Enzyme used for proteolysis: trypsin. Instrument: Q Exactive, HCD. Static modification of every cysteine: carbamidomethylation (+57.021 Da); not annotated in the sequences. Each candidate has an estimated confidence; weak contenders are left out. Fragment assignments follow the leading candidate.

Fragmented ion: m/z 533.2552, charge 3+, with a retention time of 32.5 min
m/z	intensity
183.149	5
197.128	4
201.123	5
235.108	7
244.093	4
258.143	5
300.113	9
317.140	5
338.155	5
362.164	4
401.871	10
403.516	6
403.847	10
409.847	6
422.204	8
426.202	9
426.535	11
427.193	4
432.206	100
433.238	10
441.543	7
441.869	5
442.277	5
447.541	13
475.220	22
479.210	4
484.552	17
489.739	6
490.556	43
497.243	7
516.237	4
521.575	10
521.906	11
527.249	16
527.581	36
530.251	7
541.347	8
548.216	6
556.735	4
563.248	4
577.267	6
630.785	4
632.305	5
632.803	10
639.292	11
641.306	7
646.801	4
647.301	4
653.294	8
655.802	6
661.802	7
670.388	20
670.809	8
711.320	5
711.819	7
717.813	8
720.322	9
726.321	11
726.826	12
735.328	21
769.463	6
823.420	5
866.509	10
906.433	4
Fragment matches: nothing assigned
Assignment: no reliable match
Neutral mass: 1596.744 Da